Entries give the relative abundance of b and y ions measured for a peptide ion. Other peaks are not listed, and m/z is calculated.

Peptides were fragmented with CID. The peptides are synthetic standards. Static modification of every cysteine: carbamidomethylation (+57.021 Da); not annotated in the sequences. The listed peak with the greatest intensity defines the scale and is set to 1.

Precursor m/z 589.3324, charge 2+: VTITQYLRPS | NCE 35
201.12  0.02 <b2>
203.10  0.32 <y2>
359.20  0.33 <y3>
415.26  0.04 <b4>
432.73  0.02 <y7++>
472.29  0.15 <y4>
488.28  0.20 <b8++>
489.27  0.09 <y8++>
536.81  0.06 <b9++>
539.80  0.01 <y9++>
543.31  0.05 <b5>
635.35  0.17 <y5>
706.38  0.06 <b6>
763.41  0.10 <y6>
819.46  0.14 <b7>
864.46  0.18 <y7>
975.56  1.00 <b8>
977.54  0.11 <y8>

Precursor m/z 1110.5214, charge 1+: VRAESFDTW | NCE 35
456.26  0.07 <b4>
690.36  0.02 <b6>
805.38  1.00 <b7>
906.43  0.06 <b8>

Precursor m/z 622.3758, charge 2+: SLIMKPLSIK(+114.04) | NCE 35
201.12  0.20 <b2>
261.16  0.87 <y1>
314.21  0.48 <b3>
374.24  0.40 <y2>
400.26  0.04 <y6++>
435.76  0.02 <b8++>
445.25  0.24 <b4>
461.27  0.24 <y3>
465.78  0.10 <y7++>
492.30  0.03 <b9++>
522.32  1.00 <y8++>
573.34  0.18 <b5>
574.36  0.09 <y4>
578.86  0.13 <y9++>
670.40  0.15 <b6>
671.41  0.83 <y5>
783.48  0.36 <b7>
799.50  0.51 <y6>
870.51  0.34 <b8>
930.54  0.83 <y7>
983.60  0.96 <b9>
1043.63  0.40 <y8>

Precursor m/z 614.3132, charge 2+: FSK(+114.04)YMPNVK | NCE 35
235.11  0.02 <b2>
246.18  0.03 <y2>
294.66  0.02 <y5++>
360.22  0.03 <y3>
457.28  1.00 <y4>
477.25  0.36 <b3>
491.73  0.01 <b7++>
497.26  0.91 <y7++>
540.78  0.36 <y8++>
588.32  0.49 <y5>
640.31  0.16 <b4>
751.38  0.87 <y6>
771.35  0.53 <b5>
868.40  0.01 <b6>
982.45  0.03 <b7>
993.52  0.09 <y7>
1080.55  0.01 <y8>
1081.51  0.14 <b8>

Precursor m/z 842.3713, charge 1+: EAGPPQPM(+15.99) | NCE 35
263.11  0.26 <y2>
452.21  0.05 <b5>
488.22  0.07 <y4>
580.27  1.00 <b6>
585.27  0.85 <y5>
642.29  0.78 <y6>
677.33  0.05 <b7>
713.33  0.01 <y7>